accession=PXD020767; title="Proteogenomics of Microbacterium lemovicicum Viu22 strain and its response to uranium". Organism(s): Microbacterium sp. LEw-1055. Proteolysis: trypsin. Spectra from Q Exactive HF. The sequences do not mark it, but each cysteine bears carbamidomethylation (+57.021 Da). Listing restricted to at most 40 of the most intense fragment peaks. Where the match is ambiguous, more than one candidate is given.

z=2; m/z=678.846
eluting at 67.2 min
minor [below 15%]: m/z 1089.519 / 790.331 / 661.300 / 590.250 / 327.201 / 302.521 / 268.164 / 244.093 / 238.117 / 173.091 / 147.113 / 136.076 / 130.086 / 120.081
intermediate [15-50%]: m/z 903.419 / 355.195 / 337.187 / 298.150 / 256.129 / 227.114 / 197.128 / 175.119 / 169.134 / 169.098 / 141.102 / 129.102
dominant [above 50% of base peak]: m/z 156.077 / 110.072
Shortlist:
1. VPASVIEAYEAAH (0.99)
Modified residues: none
Neutral mass: 1355.677 Da
Order not fixed by the main ion series: V1-P2, Y9-E10
Peak annotations:
H immonium 110.072
Y immonium 136.076
internal-PA-28 141.102
y1 156.077
internal-PA 169.098
a2 169.134
b2 197.128
y2 227.114
internal-PAS-18 238.117
internal-PAS 256.129
b3 268.164
y3 298.150
a4 327.201
b4-18 337.187
b4 355.195
y5 590.250
y6 661.300
y7 790.331
y8 903.419
y10 1089.519